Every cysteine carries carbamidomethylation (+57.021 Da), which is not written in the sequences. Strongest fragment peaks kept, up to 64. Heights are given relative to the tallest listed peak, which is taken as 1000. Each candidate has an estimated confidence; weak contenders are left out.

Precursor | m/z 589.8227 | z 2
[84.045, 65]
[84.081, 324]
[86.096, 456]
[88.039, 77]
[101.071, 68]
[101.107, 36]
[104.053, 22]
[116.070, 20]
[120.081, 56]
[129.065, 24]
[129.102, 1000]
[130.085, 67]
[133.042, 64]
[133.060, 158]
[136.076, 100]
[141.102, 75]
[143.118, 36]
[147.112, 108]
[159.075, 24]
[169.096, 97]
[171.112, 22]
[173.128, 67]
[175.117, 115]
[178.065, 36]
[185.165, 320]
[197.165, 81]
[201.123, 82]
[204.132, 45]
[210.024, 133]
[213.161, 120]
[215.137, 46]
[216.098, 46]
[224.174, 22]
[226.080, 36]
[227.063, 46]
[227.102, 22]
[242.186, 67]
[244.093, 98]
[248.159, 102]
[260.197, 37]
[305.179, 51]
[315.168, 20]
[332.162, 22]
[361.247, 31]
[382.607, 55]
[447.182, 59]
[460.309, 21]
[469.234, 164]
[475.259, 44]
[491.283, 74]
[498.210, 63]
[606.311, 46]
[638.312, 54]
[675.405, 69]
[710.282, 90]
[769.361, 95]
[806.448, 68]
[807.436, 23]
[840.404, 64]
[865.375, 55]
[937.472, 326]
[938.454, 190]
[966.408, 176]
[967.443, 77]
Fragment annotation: 147.11 -> y1 +K, 204.13 -> y2 +G, 305.18 -> y3 +T, 491.28 -> y5 +SV, 606.31 -> y6 +D, 769.36 -> y7 +Y, 840.40 -> y8 +A, 937.47 -> y9 +P, 469.23 -> y9 2+, 242.19 -> b2 +KI, 129.10 -> y1-H2O, 130.09 -> y1-NH3, 224.17 -> b2-H2O, 101.11 -> a1, 332.16 -> PAY internal, 84.08 -> imm. K-NH3, 86.10 -> imm. L/I, 88.04 -> imm. D, 136.08 -> imm. Y
Putative IDs:
* KIPAYDSVTGK | 99%
Mods: none; Molecular formula: C53H87N13O17; Calculated monoisotopic mass: 1177.6343 Da; Organism: Saccharomyces cerevisiae

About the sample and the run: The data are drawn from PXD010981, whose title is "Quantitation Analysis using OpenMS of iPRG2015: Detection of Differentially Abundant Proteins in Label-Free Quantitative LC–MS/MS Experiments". Sample: Saccharomyces cerevisiae. Benchmark study testing how statistical analysis affects the detection of differentially abundant proteins in label-free LC-MS/MS. Four samples with a constant yeast tryptic digest background were spiked with six proteins at different known amounts, and each sample was analysed in three acquisitions. This project holds the OpenMS analysis exported to mzTab. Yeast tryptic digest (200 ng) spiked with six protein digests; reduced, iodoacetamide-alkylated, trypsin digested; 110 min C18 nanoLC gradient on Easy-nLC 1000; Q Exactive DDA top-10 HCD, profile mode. Conditions of this sample: strain: S288c (ATCC 204508); material: tryptic digest of whole cells with spiked-in protein digests; spike-in mixture: sample 1. Enzyme used for proteolysis: trypsin. Mass spectrometer: Q Exactive. Fragmentation method: HCD.